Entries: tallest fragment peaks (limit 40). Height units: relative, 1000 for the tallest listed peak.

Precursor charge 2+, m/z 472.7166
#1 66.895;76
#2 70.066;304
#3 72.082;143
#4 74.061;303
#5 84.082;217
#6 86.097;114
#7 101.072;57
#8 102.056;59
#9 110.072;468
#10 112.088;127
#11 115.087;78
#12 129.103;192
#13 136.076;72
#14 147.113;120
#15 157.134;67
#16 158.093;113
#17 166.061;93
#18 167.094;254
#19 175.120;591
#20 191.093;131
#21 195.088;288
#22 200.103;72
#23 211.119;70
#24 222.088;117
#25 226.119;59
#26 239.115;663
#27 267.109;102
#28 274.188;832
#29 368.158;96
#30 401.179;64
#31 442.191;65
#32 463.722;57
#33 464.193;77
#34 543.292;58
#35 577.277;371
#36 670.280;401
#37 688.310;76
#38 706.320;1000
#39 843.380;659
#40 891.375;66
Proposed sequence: THELC(cam)ER (high)
PTMs: carbamidomethylation on C5
Share of listed intensity explained: 56%
Backbone bonds with an ion: 5 of 6
Residues whose order the peaks leave open: C5-E6
Peak annotations: 175.120 -> y1 | 464.193 -> y3 | 577.277 -> y4 | 706.320 -> y5 | 843.380 -> y6 | 239.115 -> b2 | 368.158 -> b3 | 158.093 -> y1-NH3 | 688.310 -> y5-H2O | 74.061 -> a1 | 211.119 -> a2 | 267.109 -> internal HE | 86.097 -> immonium L/I | 102.056 -> immonium E | 110.072 -> immonium H | 112.088 -> immonium R-NH3

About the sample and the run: Sample: Streptomyces rimosus subsp. rimosus. Recorded for this sample: material: cells. Enzyme: trypsin. Instrument for these spectra: Q Exactive HF. Multiply charged fragments may be listed at their singly charged m/z, since the data were charge-deconvoluted.